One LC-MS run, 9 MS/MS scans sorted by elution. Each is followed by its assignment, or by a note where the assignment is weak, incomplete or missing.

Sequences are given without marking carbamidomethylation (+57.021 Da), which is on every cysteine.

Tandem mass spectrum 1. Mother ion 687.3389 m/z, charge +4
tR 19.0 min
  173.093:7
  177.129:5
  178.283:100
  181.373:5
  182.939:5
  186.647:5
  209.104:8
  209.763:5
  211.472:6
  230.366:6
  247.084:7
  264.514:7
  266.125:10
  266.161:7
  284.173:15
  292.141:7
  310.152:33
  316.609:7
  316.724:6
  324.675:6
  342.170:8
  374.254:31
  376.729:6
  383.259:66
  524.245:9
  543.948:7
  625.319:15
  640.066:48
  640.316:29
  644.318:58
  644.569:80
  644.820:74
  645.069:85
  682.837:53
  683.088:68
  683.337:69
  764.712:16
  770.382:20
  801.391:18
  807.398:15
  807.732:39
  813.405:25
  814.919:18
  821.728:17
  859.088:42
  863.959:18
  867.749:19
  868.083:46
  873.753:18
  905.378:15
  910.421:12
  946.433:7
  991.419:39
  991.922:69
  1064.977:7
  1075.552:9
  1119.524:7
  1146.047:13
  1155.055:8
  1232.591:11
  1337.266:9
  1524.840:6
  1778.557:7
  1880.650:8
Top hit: TAHQCIQAHAHMSEYTDVRLIHK
ID confidence: strong, 90%
Runners-up: none
Fragment assignments: b(2) at 173.093, y(2)-H2O at 266.161, y(2) at 284.173, b(3)-H2O at 292.141, b(3) at 310.152, y(6) 2+ at 383.259, b(9) 2+ at 524.245, y(21) 4+ at 644.318, y(21) 4+ 13C at 644.569, y(21) 4+ 13C2 at 644.820, y(21) 4+ 13C3 at 645.069, precursor-H2O 4+ at 682.837, precursor-NH3 4+ at 683.088, precursor-NH3 4+ 13C at 683.337, y(19) 3+ at 770.382, y(13) 2+ at 814.919, b(21) 3+ at 821.728, b(8) at 910.421, b(17) 2+ at 991.419, b(17) 2+ 13C at 991.922

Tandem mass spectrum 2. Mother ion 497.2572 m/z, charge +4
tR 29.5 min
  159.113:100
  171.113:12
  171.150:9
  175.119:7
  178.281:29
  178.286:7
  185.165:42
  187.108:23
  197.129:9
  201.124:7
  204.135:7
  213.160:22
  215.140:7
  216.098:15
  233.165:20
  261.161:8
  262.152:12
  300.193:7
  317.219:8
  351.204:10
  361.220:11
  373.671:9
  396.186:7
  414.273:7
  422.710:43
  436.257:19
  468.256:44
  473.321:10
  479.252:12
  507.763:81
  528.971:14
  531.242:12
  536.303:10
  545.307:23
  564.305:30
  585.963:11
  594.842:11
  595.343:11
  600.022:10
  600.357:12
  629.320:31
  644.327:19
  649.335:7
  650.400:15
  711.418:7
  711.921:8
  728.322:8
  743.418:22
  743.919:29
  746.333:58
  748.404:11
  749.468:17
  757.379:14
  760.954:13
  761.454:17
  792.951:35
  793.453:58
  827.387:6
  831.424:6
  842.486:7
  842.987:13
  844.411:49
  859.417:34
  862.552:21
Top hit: SQKETGDILGISQMHVSR
ID confidence: weak, 60%
Runners-up: SQKETGDLLGISQMHVSR (very weak, 35%)
Fragment assignments (best match): y(1) at 175.119, b(2) at 216.098, y(2) at 262.152, y(3) at 361.220, b(7) 2+ at 373.671, y(7) 2+ at 422.710, y(8) 2+ at 479.252, y(9) 2+ at 507.763, y(10) 2+ at 564.305, y(5) at 629.320, b(7)-H2O at 728.322, b(7) at 746.333, y(6) at 757.379, y(7)-NH3 at 827.387, a(8) at 831.424, y(7) at 844.411, b(8) at 859.417

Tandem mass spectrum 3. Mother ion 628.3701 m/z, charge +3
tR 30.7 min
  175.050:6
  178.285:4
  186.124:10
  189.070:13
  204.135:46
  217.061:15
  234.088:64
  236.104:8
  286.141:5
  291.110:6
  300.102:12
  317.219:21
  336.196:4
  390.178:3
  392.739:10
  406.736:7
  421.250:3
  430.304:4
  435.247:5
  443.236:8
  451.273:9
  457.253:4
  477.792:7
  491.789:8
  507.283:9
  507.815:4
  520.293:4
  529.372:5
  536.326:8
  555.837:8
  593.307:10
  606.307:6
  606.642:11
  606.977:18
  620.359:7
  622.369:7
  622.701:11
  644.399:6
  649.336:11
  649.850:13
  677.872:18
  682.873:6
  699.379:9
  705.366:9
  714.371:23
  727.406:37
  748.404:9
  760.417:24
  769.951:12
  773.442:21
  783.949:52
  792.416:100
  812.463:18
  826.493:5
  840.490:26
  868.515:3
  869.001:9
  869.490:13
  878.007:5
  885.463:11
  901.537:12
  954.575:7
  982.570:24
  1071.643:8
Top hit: IDNDKLLLDSINRLIK
ID confidence: moderate, 70%
Runners-up: none
Fragment assignments: b(7) 2+ at 406.736, y(4) at 529.372, y(9) 2+ at 536.326, precursor-H2O 3+ at 622.369, precursor-NH3 3+ at 622.701, b(12) 2+ at 677.872, b(6) at 699.379, b(7) at 812.463, b(15) 2+ at 869.001, y(9) at 1071.643

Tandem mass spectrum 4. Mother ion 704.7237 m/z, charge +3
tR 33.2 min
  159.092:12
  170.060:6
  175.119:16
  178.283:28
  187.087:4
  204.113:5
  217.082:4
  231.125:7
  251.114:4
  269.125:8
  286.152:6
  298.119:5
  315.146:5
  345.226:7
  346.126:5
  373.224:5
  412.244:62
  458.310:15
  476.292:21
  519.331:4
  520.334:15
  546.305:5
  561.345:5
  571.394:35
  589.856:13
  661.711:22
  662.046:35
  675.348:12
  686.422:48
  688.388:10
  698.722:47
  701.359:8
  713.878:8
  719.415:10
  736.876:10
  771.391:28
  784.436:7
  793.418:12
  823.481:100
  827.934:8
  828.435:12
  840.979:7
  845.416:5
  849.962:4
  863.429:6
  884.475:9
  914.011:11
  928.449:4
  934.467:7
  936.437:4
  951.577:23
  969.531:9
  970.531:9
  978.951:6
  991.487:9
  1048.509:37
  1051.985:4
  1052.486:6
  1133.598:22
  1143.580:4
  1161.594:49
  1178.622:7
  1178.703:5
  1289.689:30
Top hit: ERFLETSAGGLKHDIIGLR
ID confidence: very strong, 99%
Runners-up: none
Fragment assignments: y(1) at 175.119, b(2)-NH3 at 269.125, b(2) at 286.152, y(3) at 345.226, y(7) 2+ at 412.244, y(4) at 458.310, y(8) 2+ at 476.292, b(4) at 546.305, y(10) 2+ at 561.345, y(5) at 571.394, y(11) 2+ at 589.856, y(18) 3+ at 661.711, y(18) 3+ 13C at 662.046, b(5) at 675.348, y(6) at 686.422, precursor-H2O 3+ at 698.722, b(13) 2+ at 713.878, y(14) 2+ at 719.415, b(14) 2+ at 771.391, y(7) at 823.481, b(15) 2+ at 827.934, b(15) 2+ 13C at 828.435, b(7)-H2O at 845.416, b(7) at 863.429, b(16) 2+ at 884.475, y(17) 2+ at 914.011, b(8) at 934.467, y(8) at 951.577, b(18) 2+ at 969.531, b(9) at 991.487, b(10) at 1048.509, a(11) at 1133.598, b(11)-H2O at 1143.580, b(11) at 1161.594, y(11) at 1178.703, b(12) at 1289.689

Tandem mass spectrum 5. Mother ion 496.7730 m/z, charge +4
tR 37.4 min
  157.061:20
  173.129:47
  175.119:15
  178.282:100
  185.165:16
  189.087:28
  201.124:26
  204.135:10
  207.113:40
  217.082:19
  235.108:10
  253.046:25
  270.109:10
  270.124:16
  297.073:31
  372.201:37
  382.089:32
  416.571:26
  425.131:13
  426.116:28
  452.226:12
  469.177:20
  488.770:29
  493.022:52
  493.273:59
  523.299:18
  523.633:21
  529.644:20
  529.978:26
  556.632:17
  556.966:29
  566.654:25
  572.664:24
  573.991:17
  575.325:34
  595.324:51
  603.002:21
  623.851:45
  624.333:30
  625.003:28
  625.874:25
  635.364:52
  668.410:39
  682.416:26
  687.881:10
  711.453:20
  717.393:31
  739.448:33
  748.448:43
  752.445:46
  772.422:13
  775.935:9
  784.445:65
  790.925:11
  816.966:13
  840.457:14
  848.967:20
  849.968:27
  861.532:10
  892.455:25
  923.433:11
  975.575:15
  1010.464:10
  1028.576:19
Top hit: LSSEGM[Oxidation]IFKNIIFRGQK
ID confidence: very strong, 99%
Runners-up: none
Fragment assignments: a(2) at 173.129, b(2) at 201.124, y(13) 3+ at 523.299, y(13) 3+ 13C at 523.633, y(15) 3+ at 595.324, y(16) 3+ at 624.333, y(10) 2+ at 625.874, y(5) at 635.364, y(11) 2+ at 682.416, y(6) at 748.448, y(13)-CH4SO 2+ at 752.445, y(13)-NH3 2+ at 775.935, y(13) 2+ at 784.445, y(14)-CH4SO 2+ at 816.966, y(14)-NH3 2+ at 840.457, y(14) 2+ at 848.967, y(7) at 861.532, y(8) at 975.575

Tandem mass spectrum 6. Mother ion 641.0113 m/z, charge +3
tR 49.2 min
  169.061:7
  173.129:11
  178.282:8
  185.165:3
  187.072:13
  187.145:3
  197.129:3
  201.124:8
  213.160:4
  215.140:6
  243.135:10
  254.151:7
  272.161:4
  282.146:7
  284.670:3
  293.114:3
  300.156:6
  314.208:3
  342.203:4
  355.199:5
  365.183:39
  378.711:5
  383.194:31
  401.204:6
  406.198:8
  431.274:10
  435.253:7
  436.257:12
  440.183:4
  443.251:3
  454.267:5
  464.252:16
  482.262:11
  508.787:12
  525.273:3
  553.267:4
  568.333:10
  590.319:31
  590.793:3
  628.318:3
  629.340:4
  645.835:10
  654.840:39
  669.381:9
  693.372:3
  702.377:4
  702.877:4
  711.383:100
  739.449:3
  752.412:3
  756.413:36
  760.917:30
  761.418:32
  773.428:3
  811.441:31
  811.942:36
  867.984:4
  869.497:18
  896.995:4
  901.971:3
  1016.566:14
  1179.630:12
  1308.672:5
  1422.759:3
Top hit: EGLTVLEYFISTHGARK
ID confidence: very strong, 99%
Runners-up: none
Fragment assignments: b(2)-H2O at 169.061, int. TV-CO at 173.129, int. VL-CO at 185.165, b(2) at 187.072, int. LT-CO at 187.145, int. LT-H2O at 197.129, int. TV at 201.124, int. VL at 213.160, int. LT at 215.140, int. LE at 243.135, a(3) at 272.161, b(3)-H2O at 282.146, y(5) 2+ at 284.670, int. EY at 293.114, b(3) at 300.156, int. LTV at 314.208, int. VLE at 342.203, y(7) 2+ at 378.711, b(4)-H2O at 383.194, b(4) at 401.204, int. LEY at 406.198, y(4) at 431.274, y(8) 2+ at 435.253, int. EYF at 440.183, int. TVLE at 443.251, b(5)-H2O at 482.262, y(9) 2+ at 508.787, int. LEYF at 553.267, y(5) at 568.333, y(10) 2+ at 590.319, y(11)-H2O 2+ at 645.835, y(11) 2+ at 654.840, y(6) at 669.381, y(12)-H2O 2+ at 702.377, y(12)-H2O 2+ 13C at 702.877, y(12) 2+ at 711.383, y(7) at 756.413, y(13) 2+ at 760.917, y(13) 2+ 13C at 761.418, y(14) 2+ at 811.441, y(14) 2+ 13C at 811.942, y(15) 2+ at 867.984, y(8) at 869.497, y(9) at 1016.566, y(10) at 1179.630, y(11) at 1308.672

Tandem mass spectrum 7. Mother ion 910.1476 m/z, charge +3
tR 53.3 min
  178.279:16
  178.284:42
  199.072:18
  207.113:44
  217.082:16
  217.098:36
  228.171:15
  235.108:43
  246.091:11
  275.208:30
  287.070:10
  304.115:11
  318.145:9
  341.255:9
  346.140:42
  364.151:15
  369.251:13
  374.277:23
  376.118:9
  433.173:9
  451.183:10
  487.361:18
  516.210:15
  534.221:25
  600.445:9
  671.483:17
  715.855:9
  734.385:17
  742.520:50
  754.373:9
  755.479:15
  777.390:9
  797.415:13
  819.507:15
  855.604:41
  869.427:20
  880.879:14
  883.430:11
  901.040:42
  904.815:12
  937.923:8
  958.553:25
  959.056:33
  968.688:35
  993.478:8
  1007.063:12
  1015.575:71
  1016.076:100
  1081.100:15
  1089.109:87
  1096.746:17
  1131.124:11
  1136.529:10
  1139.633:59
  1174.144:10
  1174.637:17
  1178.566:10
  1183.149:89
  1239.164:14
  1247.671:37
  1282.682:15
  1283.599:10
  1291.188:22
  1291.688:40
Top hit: FSESTFNDYQREQQLLAAIIVKK
ID confidence: very strong, 99%
Runners-up: none
Fragment assignments: int. SE-H2O at 199.072, a(2) at 207.113, int. SE at 217.082, b(2)-H2O at 217.098, int. VK at 228.171, b(2) at 235.108, y(2) at 275.208, int. SES at 304.115, int. IVK at 341.255, b(3)-H2O at 346.140, b(3) at 364.151, int. LLAA at 369.251, y(3) at 374.277, b(4)-H2O at 433.173, b(4) at 451.183, y(4) at 487.361, b(5)-H2O at 534.221, y(5) at 600.445, y(6) at 671.483, y(7) at 742.520, y(13) 2+ at 755.479, y(14) 2+ at 819.507, y(8) at 855.604, b(14) 2+ at 880.879, y(15) 2+ at 901.040, y(16) 2+ at 958.553, y(16) 2+ 13C at 959.056, y(9) at 968.688, y(17)-NH3 2+ at 1007.063, y(17) 2+ at 1015.575, y(17) 2+ 13C at 1016.076, y(18) 2+ at 1089.109, y(10) at 1096.746, y(19)-NH3 2+ at 1131.124, y(19) 2+ at 1139.633, y(20)-H2O 2+ at 1174.144, y(20)-NH3 2+ at 1174.637, y(20) 2+ at 1183.149, y(21)-NH3 2+ at 1239.164, y(21) 2+ at 1247.671, y(22) 2+ at 1291.188, y(22) 2+ 13C at 1291.688

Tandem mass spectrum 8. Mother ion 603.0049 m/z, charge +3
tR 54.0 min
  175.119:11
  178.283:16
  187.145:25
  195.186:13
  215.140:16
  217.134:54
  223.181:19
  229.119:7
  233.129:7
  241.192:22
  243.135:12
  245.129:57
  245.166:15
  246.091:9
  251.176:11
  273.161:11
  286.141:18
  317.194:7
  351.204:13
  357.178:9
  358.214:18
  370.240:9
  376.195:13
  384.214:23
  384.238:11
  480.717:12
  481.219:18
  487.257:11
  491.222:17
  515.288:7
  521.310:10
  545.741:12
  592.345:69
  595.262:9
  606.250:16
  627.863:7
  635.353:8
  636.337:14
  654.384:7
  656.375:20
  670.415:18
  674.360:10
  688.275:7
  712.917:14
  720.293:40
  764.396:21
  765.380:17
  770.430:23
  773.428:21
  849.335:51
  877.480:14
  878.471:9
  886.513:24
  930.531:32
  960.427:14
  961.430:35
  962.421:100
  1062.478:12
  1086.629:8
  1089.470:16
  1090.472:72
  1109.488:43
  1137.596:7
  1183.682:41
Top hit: TLDKVLPYLENGIGFK
ID confidence: strong, 90%
Runners-up: none
Fragment assignments: a(2) at 187.145, b(2) at 215.140, y(3) at 351.204, b(7) 2+ at 384.238, y(5) at 521.310, y(6) at 635.353, b(6) at 670.415, y(7) at 764.396, y(8) at 877.480, b(8) at 930.531, y(10) at 1137.596

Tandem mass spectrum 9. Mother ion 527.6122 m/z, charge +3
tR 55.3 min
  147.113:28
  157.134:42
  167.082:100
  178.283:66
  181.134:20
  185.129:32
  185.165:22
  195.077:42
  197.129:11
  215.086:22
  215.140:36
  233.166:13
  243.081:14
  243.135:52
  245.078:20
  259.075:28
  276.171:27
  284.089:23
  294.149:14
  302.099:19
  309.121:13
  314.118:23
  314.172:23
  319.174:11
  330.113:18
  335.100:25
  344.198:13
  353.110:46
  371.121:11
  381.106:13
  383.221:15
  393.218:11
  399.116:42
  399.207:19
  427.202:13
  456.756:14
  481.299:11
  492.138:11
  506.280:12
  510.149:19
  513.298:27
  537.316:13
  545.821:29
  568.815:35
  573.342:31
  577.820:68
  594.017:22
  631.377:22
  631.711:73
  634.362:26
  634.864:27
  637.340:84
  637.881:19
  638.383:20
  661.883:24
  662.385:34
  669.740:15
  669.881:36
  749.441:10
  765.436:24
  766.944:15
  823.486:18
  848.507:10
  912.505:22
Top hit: [Gln->pyro-Glu]-QMALELFKPFVM[Oxidation]K
ID confidence: very strong, 99%
Runners-up: none
Fragment assignments: y(1) at 147.113, a(2) at 215.086, b(2) at 243.081, y(2) at 294.149, b(3) at 314.118, int. ALE at 314.172, y(5) 2+ at 319.174, int. PFV at 344.198, y(6) 2+ at 383.221, y(3) at 393.218, a(4) at 399.207, b(4) at 427.202, y(7) 2+ at 456.756, y(8)-CH4SO 2+ at 481.299, precursor-CH4SO 3+ at 506.280, y(8) 2+ at 513.298, y(9)-CH4SO 2+ at 545.821, y(9)-H2O 2+ at 568.815, y(5)-CH4SO at 573.342, y(9) 2+ at 577.820, y(10) 2+ at 634.362, y(10) 2+ 13C at 634.864, y(5) at 637.340, y(11)-CH4SO 2+ at 637.881, y(11)-CH4SO 2+ 13C at 638.383, y(11) 2+ at 669.881, y(6) at 765.436, y(7)-CH4SO at 848.507, y(7) at 912.505

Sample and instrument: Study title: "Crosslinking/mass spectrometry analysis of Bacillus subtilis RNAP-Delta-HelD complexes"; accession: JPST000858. Crosslinking mass spectrometry was used to probe how binding of the delta subunit and HelD reshapes Bacillus subtilis RNA polymerase. RNAP purified from a helD/rpoE deletion strain was assembled alone, with delta, with HelD, or with both. Each complex was crosslinked with sulfo-SDA and analysed unfractionated and as size-exclusion fractions enriched for crosslinked peptides. Recorded for this sample: organism: Bacillus subtilis; material: purified RNA polymerase complex; genotype: RNAP from helD and rpoE (delta) deletion strain; treatment: delta and HelD added; extract: SEC-enriched crosslinked peptides; fraction: SEC fraction 8. For digestion, trypsin was used. Acquisition was done on Orbitrap Fusion Lumos.